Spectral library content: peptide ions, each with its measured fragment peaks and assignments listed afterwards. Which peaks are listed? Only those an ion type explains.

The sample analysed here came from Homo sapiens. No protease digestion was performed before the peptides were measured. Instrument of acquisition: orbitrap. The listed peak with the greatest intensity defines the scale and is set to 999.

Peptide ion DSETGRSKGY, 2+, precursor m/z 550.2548
1. 84.044 [45] [immonium E-H2O]
2. 84.081 [107] [immonium K-NH3]
3. 88.040 [45] [a1]
4. 102.055 [216] [immonium E]
5. 136.075 [116] [immonium Y]
6. 175.071 [298] [a2]
7. 182.081 [139] [y1]
8. 185.055 [95] [b2-H2O]
9. 189.087 [51] [internal-SE-CO]
10. 199.071 [63] [internal-SE-H2O]
11. 203.066 [210] [b2]
12. 216.134 [31] [internal-SK]
13. 217.081 [46] [internal-SE]
14. 239.102 [180] [y2]
15. 314.098 [194] [b3-H2O]
16. 332.109 [40] [b3]
17. 367.196 [17] [y3]
18. 429.254 [58] [internal-GRSK]
19. 433.155 [19] [b4]
20. 610.333 [14] [y5]
21. 646.279 [32] [b6]
22. 650.328 [16] [y6-NH3]
23. 667.350 [346] [y6]
24. 733.316 [33] [b7]
25. 768.397 [912] [y7]
26. 861.404 [172] [b8]
27. 879.432 [199] [y8-H2O]
28. 897.440 [507] [y8]
29. 900.417 [82] [b9-H2O]
30. 918.429 [201] [b9]
31. 966.462 [95] [y9-H2O]
32. 984.468 [335] [y9]
33. 1099.501 [999] [precursor]
Assignment confidence: 99%

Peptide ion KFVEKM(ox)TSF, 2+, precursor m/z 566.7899
1. 84.043 [88] [immonium E-H2O]
2. 84.082 [999] [immonium K-NH3]
3. 101.108 [58] [a1]
4. 102.055 [111] [immonium E]
5. 120.081 [326] [immonium F]
6. 166.086 [316] [y1]
7. 253.118 [140] [y2]
8. 276.169 [58] [b2]
9. 357.224 [39] [b3-H2O]
10. 475.238 [56] [b8-H2O(2+)]
11. 487.246 [50] [b4-NH3]
12. 504.282 [40] [b4]
13. 629.290 [71] [y5]
14. 632.380 [56] [b5]
15. 758.337 [51] [y6]
16. 839.386 [54] [y7-H2O]
17. 857.400 [127] [y7]
18. 940.476 [172] [y8-CH4SO]
19. 1004.468 [147] [y8]
Assignment confidence: 99%